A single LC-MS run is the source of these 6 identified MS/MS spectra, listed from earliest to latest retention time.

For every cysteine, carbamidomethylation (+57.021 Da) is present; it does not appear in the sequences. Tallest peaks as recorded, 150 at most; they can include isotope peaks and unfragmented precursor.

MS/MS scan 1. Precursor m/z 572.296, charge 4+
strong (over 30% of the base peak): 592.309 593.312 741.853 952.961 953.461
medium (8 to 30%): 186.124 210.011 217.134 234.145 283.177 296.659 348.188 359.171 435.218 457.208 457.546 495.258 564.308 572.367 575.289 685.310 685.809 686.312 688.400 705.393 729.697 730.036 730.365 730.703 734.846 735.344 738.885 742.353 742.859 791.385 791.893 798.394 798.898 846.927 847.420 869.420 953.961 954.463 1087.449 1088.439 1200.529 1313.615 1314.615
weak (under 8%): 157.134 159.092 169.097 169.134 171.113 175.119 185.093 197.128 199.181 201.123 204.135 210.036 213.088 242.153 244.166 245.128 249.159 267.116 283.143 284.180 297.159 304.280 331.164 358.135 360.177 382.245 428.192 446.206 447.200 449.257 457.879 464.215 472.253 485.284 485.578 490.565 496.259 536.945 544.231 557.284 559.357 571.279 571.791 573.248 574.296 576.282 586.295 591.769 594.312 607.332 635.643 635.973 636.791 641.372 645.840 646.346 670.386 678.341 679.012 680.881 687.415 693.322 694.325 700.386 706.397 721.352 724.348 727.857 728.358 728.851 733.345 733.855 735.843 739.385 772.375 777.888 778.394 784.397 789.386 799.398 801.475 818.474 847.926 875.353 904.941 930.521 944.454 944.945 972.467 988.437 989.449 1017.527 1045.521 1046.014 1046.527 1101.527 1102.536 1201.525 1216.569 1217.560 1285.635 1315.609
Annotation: 234.145 -> y2; 348.188 -> y3; 495.258 -> y4; 592.309 -> y5; 296.659 -> y5^2; 705.393 -> y6; 818.474 -> y7; 645.840 -> y11^2; 738.885 -> y12^2; 846.927 -> y14^2; 952.961 -> y16^2; 635.643 -> y16^3; 678.341 -> y17^3; 1045.521 -> y18^2; 729.697 -> y19^3; 197.128 -> b2; 382.245 -> b4; 734.846 -> b13^2; 791.385 -> b14^2; 331.164 -> y3-NH3; 574.296 -> y5-H2O; 944.454 -> y16-NH3^2; 169.134 -> a2; 283.177 -> int PGK; 359.171 -> int PFN; 446.206 -> int PFNS; 472.253 -> int LPFN; 159.092 -> W immonium; 284.180 -> int PGK+i; 297.159 -> y5^2+i; 360.177 -> int PFN+i; 496.259 -> y4+i; 593.312 -> y5+i; 594.312 -> y5+2i; 635.973 -> y16^3+i; 706.397 -> y6+i; 730.036 -> y19^3+i; 730.365 -> y19^3+2i; 730.703 -> y19^3+3i; 735.344 -> b13^2+i; 735.843 -> b13^2+2i; 739.385 -> y12^2+i; 791.893 -> b14^2+i; 953.461 -> y16^2+i; 953.961 -> y16^2+2i; 954.463 -> y16^2+3i; 1046.014 -> y18^2+i
Top hit: VPGKPDSEWSRNDLLPFNSK (99%)

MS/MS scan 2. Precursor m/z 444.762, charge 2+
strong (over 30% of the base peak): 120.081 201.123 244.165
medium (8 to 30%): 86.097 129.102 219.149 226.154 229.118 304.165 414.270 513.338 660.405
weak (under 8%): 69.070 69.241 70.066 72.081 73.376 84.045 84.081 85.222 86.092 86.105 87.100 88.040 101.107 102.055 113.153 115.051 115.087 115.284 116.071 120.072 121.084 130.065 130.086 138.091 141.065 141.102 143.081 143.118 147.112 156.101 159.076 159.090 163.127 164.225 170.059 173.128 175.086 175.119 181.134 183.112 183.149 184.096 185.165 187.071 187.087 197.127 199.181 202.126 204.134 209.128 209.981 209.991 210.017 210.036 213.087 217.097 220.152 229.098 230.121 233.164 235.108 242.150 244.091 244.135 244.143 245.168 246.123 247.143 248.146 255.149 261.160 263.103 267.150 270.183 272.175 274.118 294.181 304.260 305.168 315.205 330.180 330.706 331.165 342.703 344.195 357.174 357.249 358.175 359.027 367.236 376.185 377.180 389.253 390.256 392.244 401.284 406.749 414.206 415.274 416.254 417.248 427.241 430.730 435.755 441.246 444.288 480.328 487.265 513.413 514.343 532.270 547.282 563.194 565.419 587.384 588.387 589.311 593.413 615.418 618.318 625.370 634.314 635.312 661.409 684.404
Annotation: 147.112 -> y1; 244.165 -> y2; 357.249 -> y3; 414.270 -> y4; 513.338 -> y5; 660.405 -> y6; 330.706 -> y6^2; 229.118 -> b2; 376.185 -> b3; 532.270 -> b5; 129.102 -> y1-H2O; 130.086 -> y1-NH3; 226.154 -> y2-H2O; 358.175 -> b3-H2O; 88.040 -> a1; 201.123 -> a2; 435.755 -> p-H2O^2; 219.149 -> int FV-CO; 233.164 -> int LF-CO; 247.143 -> int FV; 261.160 -> int LF; 304.165 -> int FVG; 367.236 -> int VGLP; 417.248 -> int LFVG; 70.066 -> P immonium; 72.081 -> V immonium; 84.081 -> K-NH3 immonium; 86.097 -> L/I immonium; 101.107 -> K immonium; 120.081 -> F immonium; 87.100 -> L/I immonium+i; 121.084 -> F immonium+i; 202.126 -> a2+i; 220.152 -> int FV-CO+i; 230.121 -> b2+i; 245.168 -> y2+i; 248.146 -> int FV+i; 305.168 -> int FVG+i; 415.274 -> y4+i; 514.343 -> y5+i; 661.409 -> y6+i
Top hit: DLFVGLPK (99%)

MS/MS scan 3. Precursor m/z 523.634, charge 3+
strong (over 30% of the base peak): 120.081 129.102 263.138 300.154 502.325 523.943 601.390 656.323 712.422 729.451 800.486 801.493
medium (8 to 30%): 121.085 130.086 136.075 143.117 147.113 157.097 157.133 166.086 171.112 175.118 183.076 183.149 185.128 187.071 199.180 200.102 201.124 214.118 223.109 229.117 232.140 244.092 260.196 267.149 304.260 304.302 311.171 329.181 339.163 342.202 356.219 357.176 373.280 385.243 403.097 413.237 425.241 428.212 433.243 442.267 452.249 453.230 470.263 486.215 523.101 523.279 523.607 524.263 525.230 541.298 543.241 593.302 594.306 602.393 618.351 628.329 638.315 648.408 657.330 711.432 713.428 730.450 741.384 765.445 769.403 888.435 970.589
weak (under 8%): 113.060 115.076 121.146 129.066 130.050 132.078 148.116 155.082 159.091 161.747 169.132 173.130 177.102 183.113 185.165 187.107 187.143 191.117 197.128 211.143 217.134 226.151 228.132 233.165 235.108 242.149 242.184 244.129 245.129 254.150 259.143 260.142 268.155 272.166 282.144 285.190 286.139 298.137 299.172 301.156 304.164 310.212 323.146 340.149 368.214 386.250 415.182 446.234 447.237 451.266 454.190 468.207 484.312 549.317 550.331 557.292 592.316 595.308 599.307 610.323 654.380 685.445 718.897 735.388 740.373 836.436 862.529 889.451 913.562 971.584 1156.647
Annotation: 147.113 -> y1; 260.196 -> y2; 373.280 -> y3; 187.143 -> y3^2; 502.325 -> y4; 601.390 -> y5; 729.451 -> y6; 800.486 -> y7; 913.562 -> y8; 970.589 -> y9; 1156.647 -> y11; 185.128 -> b2; 300.154 -> b3; 413.237 -> b4; 470.263 -> b5; 599.307 -> b6; 656.323 -> b7; 769.403 -> b8; 129.102 -> y1-H2O; 130.086 -> y1-NH3; 242.184 -> y2-H2O; 484.312 -> y4-H2O; 711.432 -> y6-H2O; 712.422 -> y6-NH3; 356.219 -> y6-H2O^2; 282.144 -> b3-H2O; 452.249 -> b5-H2O; 638.315 -> b7-H2O; 157.133 -> a2; 385.243 -> a4; 442.267 -> a5; 628.329 -> a7; 143.117 -> int IG-CO; 171.112 -> int IG; 187.071 -> int AD; 200.102 -> int AQ; 201.124 -> int DI-CO; 228.132 -> int QV; 229.117 -> int DI; 242.149 -> int GIA; 244.092 -> int GEG; 286.139 -> int DIG; 299.172 -> int AQV; 339.163 -> int QVE-H2O; 342.202 -> int VEL; 357.176 -> int QVE; 415.182 -> int DIGE; 428.212 -> int AQVE; 148.116 -> y1+i; 301.156 -> b3+i; 386.250 -> a4+i; 602.393 -> y5+i; 657.330 -> b7+i; 713.428 -> y6-NH3+i; 730.450 -> y6+i; 801.493 -> y7+i; 971.584 -> y9+i
Top hit: LADIGEGIAQVELLK (99%)

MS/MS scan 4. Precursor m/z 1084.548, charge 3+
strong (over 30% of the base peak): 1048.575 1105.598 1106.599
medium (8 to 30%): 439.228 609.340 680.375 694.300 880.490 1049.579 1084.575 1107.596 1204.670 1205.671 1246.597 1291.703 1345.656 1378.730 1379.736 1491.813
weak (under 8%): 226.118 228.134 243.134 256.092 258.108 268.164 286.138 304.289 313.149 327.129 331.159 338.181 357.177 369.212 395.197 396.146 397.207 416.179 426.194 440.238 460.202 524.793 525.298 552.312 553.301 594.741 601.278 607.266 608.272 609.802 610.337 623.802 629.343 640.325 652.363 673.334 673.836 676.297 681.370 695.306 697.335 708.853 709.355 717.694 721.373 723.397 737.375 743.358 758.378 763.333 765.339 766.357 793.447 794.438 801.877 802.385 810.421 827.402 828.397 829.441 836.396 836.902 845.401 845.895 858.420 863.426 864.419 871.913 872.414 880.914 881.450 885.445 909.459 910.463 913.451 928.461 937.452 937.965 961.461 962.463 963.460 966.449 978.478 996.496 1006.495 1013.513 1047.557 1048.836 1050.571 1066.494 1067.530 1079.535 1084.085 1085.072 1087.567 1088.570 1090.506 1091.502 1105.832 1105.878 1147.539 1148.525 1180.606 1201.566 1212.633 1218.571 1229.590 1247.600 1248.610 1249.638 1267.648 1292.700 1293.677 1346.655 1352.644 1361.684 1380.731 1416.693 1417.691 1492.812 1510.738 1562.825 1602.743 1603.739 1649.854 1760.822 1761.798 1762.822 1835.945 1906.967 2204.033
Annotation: 338.181 -> y2; 439.228 -> y3; 552.312 -> y4; 609.340 -> y5; 680.375 -> y6; 793.447 -> y7; 880.490 -> y8; 1048.575 -> y10; 524.793 -> y10^2; 1105.598 -> y11; 553.301 -> y11^2; 1204.670 -> y12; 1291.703 -> y13; 1378.730 -> y14; 1491.813 -> y15; 1562.825 -> y16; 1649.854 -> y17; 1835.945 -> y19; 1906.967 -> y20; 331.159 -> b3; 460.202 -> b4; 607.266 -> b5; 694.300 -> b6; 961.461 -> b9; 1090.506 -> b10; 1147.539 -> b11; 1246.597 -> b12; 623.802 -> b12^2; 1345.656 -> b13; 673.334 -> b13^2; 1416.693 -> b14; 708.853 -> b14^2; 737.375 -> b15^2; 1602.743 -> b16; 801.877 -> b16^2; 845.401 -> b17^2; 1760.822 -> b18; 880.914 -> b18^2; 937.452 -> b19^2; 2204.033 -> b23; 1087.567 -> y11-H2O; 1088.570 -> y11-NH3; 1361.684 -> y14-NH3; 881.450 -> y18-NH3^2; 909.459 -> y19-H2O^2; 226.118 -> b2-H2O; 313.149 -> b3-H2O; 676.297 -> b6-H2O; 416.179 -> b8-NH3^2; 1229.590 -> b12-NH3; 836.396 -> b17-H2O^2; 871.913 -> b18-H2O^2; 928.461 -> b19-H2O^2; 228.134 -> int VAG; 243.134 -> int LE; 258.108 -> int AGE; 268.164 -> int PGL; 286.138 -> int EGV; 357.177 -> int GLEG; 369.212 -> int PASL; 397.207 -> int PGLE; 525.298 -> y10^2+i; 608.272 -> b5+i; 673.836 -> b13^2+i; 695.306 -> b6+i; 709.355 -> b14^2+i; 802.385 -> b16^2+i; 836.902 -> b17-H2O^2+i; 872.414 -> b18-H2O^2+i; 962.463 -> b9+i; 963.460 -> b9+2i; 1049.579 -> y10+i; 1091.502 -> b10+i; 1106.599 -> y11+i; 1107.596 -> y11+2i; 1205.671 -> y12+i; 1247.600 -> b12+i; 1248.610 -> b12+2i; 1292.700 -> y13+i; 1346.655 -> b13+i; 1379.736 -> y14+i; 1380.731 -> y14+2i; 1417.691 -> b14+i; 1492.812 -> y15+i; 1603.739 -> b16+i
Top hit: KDSEFSPGLEGVVAGESAISSVGPASLAGLTYR (99%)

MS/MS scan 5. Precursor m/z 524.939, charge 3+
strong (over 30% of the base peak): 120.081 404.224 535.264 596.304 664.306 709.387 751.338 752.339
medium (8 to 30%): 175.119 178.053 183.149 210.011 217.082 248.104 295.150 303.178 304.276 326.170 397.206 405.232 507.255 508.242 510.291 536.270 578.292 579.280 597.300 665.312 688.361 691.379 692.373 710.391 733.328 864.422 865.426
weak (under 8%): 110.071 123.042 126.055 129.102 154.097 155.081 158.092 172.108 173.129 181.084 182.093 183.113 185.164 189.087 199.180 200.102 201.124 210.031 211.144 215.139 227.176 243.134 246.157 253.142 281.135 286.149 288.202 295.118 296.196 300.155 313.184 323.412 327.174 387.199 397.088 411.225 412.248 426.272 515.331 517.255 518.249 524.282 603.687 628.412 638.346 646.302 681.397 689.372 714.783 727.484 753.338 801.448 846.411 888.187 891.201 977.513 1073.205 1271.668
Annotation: 175.119 -> y1; 246.157 -> y2; 303.178 -> y3; 404.224 -> y4; 535.264 -> y5; 664.306 -> y6; 751.338 -> y7; 864.422 -> y8; 977.513 -> y9; 200.102 -> b2; 596.304 -> b6; 709.387 -> b7; 158.092 -> y1-NH3; 286.149 -> y3-NH3; 387.199 -> y4-NH3; 517.255 -> y5-H2O; 646.302 -> y6-H2O; 733.328 -> y7-H2O; 846.411 -> y8-H2O; 182.093 -> b2-H2O; 507.255 -> b5-H2O; 508.242 -> b5-NH3; 578.292 -> b6-H2O; 579.280 -> b6-NH3; 691.379 -> b7-H2O; 172.108 -> a2; 681.397 -> a7; 173.129 -> int LS-CO; 183.113 -> int LS-H2O; 183.149 -> int PL-CO; 189.087 -> int SE-CO; 199.180 -> int LL-CO; 201.124 -> int LS; 211.144 -> int PL; 217.082 -> int SE; 227.176 -> int LL; 300.155 -> int LDA; 326.170 -> int PLD; 397.206 -> int APLD; 510.291 -> int PLDAL; 327.174 -> int PLD+i; 536.270 -> y5+i; 665.312 -> y6+i; 710.391 -> b7+i; 752.339 -> y7+i; 753.338 -> y7+2i; 865.426 -> y8+i
Top hit: QAPLDALLSEMTGAR (99%)

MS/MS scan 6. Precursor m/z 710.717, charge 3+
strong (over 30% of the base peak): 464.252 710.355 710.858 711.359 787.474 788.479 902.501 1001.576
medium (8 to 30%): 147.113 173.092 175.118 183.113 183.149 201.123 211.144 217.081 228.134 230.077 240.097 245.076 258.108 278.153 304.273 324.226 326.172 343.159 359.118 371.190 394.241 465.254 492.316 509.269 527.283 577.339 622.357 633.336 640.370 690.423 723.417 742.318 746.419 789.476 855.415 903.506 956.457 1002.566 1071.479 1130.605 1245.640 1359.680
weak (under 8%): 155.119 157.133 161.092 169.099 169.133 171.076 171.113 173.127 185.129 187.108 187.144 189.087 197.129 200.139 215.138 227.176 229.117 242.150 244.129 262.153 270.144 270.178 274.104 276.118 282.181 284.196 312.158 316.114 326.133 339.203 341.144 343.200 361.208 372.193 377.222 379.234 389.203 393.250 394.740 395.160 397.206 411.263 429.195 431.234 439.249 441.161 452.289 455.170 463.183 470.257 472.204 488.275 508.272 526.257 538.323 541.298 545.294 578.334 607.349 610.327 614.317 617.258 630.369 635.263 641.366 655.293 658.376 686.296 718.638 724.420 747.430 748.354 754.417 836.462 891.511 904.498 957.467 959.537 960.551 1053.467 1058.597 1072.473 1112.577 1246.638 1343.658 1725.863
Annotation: 147.113 -> y1; 278.153 -> y2; 377.222 -> y3; 464.252 -> y4; 577.339 -> y5; 690.423 -> y6; 787.474 -> y7; 394.241 -> y7^2; 902.501 -> y8; 1001.576 -> y9; 1130.605 -> y10; 1245.640 -> y11; 1359.680 -> y12; 189.087 -> b2; 276.118 -> b3; 389.203 -> b4; 488.275 -> b5; 545.294 -> b6; 658.376 -> b7; 1343.658 -> b13; 614.317 -> y11-H2O^2; 171.076 -> b2-H2O; 258.108 -> b3-H2O; 371.190 -> b4-H2O; 470.257 -> b5-H2O; 527.283 -> b6-H2O; 640.370 -> b7-H2O; 161.092 -> a2; 361.208 -> a4; 169.099 -> int SV-H2O; 171.113 -> int GI; 173.127 -> int SI-CO; 183.113 -> int SI-H2O; 183.149 -> int PL-CO; 187.108 -> int SV; 200.139 -> int LN-CO; 201.123 -> int SI; 211.144 -> int PL; 217.081 -> int DE-CO; 227.176 -> int IL; 228.134 -> int LN; 229.117 -> int EV; 230.077 -> int ND; 245.076 -> int DE; 284.196 -> int GIL; 324.226 -> int PLI; 326.172 -> int DPL; 343.159 -> int LND; 359.118 -> int NDE; 411.263 -> int PLIS; 431.234 -> int ISVM; 472.204 -> int LNDE; 641.366 -> int PLISVM; 372.193 -> b4-H2O+i; 394.740 -> y7^2+i; 465.254 -> y4+i; 788.479 -> y7+i; 789.476 -> y7+2i; 903.506 -> y8+i; 1246.638 -> y11+i
Top hit: TSSIVGILNDEVDPLISVMK (99%)

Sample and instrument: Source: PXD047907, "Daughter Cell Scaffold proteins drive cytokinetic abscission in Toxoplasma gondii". Sampled organism(s): Toxoplasma gondii GT1. The study characterises Daughter Cell Scaffold proteins (DCS1, DCS2, PP2A-B2/DCS3) needed for cytokinetic abscission in Toxoplasma gondii tachyzoites. HA-tagged auxin-degradable strains and the parental Tir1 strain were used in anti-HA co-immunoprecipitations, with input and bound fractions analysed by mass spectrometry to find interacting partners. The sample: material: tachyzoites. The proteins were cleaved with trypsin. Spectra from Q Exactive.